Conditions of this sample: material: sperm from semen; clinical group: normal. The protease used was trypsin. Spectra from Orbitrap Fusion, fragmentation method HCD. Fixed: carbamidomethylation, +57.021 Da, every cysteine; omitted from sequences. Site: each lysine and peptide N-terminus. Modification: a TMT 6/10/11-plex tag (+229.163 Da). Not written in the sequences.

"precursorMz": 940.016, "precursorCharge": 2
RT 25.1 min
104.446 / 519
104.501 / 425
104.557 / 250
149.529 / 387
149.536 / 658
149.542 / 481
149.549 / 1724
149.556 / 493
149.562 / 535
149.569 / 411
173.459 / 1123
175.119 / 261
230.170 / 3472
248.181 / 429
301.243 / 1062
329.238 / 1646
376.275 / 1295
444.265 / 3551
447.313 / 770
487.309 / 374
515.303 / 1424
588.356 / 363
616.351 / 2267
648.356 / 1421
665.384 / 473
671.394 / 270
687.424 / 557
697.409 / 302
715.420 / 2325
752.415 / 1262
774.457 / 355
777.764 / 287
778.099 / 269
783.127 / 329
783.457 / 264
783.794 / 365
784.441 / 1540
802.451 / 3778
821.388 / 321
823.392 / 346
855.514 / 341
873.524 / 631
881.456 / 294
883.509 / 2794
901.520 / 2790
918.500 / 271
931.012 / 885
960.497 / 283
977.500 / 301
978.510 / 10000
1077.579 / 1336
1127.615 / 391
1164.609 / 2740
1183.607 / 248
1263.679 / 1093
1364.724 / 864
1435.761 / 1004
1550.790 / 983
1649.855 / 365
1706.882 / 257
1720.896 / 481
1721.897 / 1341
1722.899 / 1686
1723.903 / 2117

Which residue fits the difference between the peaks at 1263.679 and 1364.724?
The two peaks differ by 101.045; this matches threonine (T), residue mass 101.048.

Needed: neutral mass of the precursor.
The m/z less the proton mass (1.00728), all multiplied by 2, is 1878.017 Da.

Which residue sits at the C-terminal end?
Residue: lysine (K).

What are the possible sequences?
VDATVSVPESW(+31.99)AK
Estimated confidence: 0.90

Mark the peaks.
tag ion = 230.170, a1 = 301.243, b1 = 329.238, y1 = 376.275, b2 = 444.265, y2 = 447.313, a3 = 487.309, b3 = 515.303, a4 = 588.356, b4 = 616.351, y3-17 = 648.356, y3 = 665.384, a5 = 687.424, b5-18 = 697.409, b5 = 715.420, y4 = 752.415, a6 = 774.457, b6-18 = 784.441, b6 = 802.451, a7 = 873.524, y5 = 881.456, b7-18 = 883.509, b7 = 901.520, parent-18^2 = 931.012, y6-18 = 960.497, y6 = 978.510, y7 = 1077.579, b9 = 1127.615, y8 = 1164.609, y9 = 1263.679, y10 = 1364.724, y11 = 1435.761, y12 = 1550.790

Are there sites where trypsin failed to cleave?
Missed cleavages: none.